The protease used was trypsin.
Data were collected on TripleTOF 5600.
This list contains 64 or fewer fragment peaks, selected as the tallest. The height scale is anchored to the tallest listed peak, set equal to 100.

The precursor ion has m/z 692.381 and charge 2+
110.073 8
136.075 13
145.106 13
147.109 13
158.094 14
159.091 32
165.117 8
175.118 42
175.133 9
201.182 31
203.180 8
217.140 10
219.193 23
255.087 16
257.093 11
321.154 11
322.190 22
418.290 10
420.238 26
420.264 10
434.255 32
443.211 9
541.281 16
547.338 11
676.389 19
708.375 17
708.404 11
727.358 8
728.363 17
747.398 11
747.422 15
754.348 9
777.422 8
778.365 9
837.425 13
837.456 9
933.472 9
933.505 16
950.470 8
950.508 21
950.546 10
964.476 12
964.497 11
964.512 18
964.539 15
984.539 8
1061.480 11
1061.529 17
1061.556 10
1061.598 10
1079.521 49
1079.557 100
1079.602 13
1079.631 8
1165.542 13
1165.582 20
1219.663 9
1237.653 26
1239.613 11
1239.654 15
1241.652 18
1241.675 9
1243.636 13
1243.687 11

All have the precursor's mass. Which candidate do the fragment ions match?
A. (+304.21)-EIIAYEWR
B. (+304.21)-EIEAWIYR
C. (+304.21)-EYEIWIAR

Answer: B

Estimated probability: 99%
Labelled peaks:
  175.118 y1
  434.255 b1
  159.091 W immonium
  950.508 y7
  676.389 b3
  708.375 y5
  933.505 b5
  747.422 b4
  158.094 y1-NH3
  837.425 y6
  136.075 Y immonium
  321.154 y2-NH3
  547.338 b2
  933.472 y7-NH3